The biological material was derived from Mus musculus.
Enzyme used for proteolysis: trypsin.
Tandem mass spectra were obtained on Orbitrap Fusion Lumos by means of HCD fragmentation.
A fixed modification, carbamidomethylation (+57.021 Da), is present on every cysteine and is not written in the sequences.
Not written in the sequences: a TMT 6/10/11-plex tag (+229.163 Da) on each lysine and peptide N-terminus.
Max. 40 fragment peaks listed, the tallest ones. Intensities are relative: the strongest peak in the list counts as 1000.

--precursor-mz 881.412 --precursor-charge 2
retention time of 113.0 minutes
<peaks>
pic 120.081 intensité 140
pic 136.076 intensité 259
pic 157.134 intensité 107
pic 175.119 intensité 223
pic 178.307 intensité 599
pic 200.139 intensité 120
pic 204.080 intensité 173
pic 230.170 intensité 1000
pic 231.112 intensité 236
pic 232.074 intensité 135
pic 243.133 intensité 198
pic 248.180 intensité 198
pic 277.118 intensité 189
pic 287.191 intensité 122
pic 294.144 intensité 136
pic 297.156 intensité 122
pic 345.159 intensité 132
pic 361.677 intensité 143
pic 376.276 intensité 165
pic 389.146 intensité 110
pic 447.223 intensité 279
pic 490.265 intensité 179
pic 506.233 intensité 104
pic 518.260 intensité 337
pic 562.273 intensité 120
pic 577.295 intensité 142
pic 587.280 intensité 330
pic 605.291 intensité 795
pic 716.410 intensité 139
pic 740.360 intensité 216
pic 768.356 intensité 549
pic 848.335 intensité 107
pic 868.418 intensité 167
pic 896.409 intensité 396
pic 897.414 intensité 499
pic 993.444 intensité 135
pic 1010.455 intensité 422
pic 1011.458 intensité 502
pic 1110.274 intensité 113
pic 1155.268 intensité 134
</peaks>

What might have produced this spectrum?
GCASYQNLCALEF
Chance of being right: 0.99

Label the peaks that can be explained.
immonium F 120.081
immonium Y 136.076
int(CA-CO) 204.080
intact tag 230.170
int(CA) 232.074
int(LE) 243.133
y(2)-H2O 277.118
b(1) 287.191
int(LCA) 345.159
b(2) 447.223
a(3) 490.265
b(3) 518.260
a(4) 577.295
b(4)-H2O 587.280
b(4) 605.291
a(5) 740.360
b(5) 768.356
a(6) 868.418
b(6) 896.409
b(7) 1010.455
b(7) isotope 1011.458

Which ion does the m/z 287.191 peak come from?
The peak at m/z 287.191 belongs to b(1), i.e. the first residue (G), charge 1+.

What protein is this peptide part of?
EP1 (Lypd8l, Q6YI28), residues 74 to 86.